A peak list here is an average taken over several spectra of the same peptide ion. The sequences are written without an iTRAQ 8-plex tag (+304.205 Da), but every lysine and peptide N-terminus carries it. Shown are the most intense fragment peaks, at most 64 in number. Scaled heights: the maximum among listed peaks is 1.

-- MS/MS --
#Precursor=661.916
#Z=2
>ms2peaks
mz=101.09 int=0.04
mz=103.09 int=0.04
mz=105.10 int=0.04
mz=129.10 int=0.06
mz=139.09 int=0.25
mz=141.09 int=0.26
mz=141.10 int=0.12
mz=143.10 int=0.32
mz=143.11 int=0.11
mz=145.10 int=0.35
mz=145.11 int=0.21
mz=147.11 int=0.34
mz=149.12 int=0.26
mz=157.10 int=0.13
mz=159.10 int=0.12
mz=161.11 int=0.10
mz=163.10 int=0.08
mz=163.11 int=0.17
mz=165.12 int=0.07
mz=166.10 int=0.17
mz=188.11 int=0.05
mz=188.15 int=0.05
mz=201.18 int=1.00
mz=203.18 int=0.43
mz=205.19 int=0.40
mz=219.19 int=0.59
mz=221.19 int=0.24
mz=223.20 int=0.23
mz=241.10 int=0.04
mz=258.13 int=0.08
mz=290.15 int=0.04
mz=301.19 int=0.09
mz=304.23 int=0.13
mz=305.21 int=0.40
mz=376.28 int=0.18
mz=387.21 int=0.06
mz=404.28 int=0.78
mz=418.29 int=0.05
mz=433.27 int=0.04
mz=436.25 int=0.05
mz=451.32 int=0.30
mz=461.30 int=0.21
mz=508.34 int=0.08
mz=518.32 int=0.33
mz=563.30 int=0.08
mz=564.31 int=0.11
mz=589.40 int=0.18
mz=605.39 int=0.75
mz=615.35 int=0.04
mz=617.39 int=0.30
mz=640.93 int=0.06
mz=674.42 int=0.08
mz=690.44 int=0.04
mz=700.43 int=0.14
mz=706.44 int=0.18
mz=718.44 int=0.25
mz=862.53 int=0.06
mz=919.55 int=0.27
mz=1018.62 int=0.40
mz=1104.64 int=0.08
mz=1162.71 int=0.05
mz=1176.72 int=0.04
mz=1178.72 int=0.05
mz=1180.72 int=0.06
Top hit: VGGVTPGK, probability 0.99
Formula: C45[13C]14H103N15[15N]2O16
Monoisotopic mass: 1321.8179 Da
Matched intensity: 36%
Protein: Succinate--CoA ligase [ADP-forming] subunit alpha (sucD, P0AGE9)
Protein's organism: Escherichia coli
Residues the ladder does not order: none
Assignments: 451.32 -> y1 | 508.34 -> y2 | 605.39 -> y3 | 706.44 -> y4 | 862.53 -> y6 | 919.55 -> y7 | 404.28 -> b1 | 461.30 -> b2 | 518.32 -> b3 | 617.39 -> b4 | 718.44 -> b5 | 700.43 -> b5-H2O | 376.28 -> a1 | 589.40 -> a4 | 690.44 -> a5 | 305.21 -> tag ion

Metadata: The biological material was derived from Escherichia coli. Fragmentation used: HCD.